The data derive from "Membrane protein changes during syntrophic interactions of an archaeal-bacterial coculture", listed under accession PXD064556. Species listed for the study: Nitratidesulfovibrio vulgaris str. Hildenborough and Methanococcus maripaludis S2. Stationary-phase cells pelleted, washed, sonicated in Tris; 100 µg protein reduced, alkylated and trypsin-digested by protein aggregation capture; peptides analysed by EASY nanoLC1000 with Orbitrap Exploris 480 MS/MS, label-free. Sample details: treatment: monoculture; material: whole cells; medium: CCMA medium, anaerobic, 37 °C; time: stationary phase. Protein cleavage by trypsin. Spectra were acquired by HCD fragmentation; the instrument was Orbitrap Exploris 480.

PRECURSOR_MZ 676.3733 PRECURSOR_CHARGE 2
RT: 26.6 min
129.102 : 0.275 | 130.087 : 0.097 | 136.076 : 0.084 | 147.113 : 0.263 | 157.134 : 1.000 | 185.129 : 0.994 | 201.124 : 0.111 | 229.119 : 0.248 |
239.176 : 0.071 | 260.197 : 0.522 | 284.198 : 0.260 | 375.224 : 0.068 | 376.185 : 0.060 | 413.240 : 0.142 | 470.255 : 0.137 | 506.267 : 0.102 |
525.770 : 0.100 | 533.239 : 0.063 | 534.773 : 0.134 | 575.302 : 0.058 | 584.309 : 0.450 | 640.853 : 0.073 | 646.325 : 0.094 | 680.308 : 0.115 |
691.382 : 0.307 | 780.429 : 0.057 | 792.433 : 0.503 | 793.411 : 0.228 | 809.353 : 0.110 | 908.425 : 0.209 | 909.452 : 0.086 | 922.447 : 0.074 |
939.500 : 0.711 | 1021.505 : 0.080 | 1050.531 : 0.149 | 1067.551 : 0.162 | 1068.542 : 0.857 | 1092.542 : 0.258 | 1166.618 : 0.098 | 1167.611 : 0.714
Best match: AIVEFTGKMDLK (prob. 99%)
PTMs: none; Molecular formula: C61H102N14O18S; Calculated monoisotopic mass: 1350.7217 Da; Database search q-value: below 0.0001; Source protein: Small ribosomal subunit protein uS9 (rps9, Q6LXM5); Position in protein: 84-95; Protein's organism: Methanococcus maripaludis; Measured neutral mass: 1350.732 Da
Annotation: 129.102 = y1-H2O, 130.087 = y1-NH3, 147.113 = y1, 157.134 = a2, 185.129 = b2, 201.124 = int. VE-CO, 229.119 = int. VE, 260.197 = y2, 284.198 = b3, 375.224 = y3, 376.185 = int. VEF, 413.240 = b4, 470.255 = y8^2, 506.267 = y4, 525.770 = y9-H2O^2, 534.773 = y9^2, 575.302 = y10-H2O^2, 584.309 = y10^2, 640.853 = y11^2, 691.382 = y6, 792.433 = y7, 939.500 = y8, 1050.531 = y9-H2O, 1068.542 = y9, 1092.542 = b10, 1167.611 = y10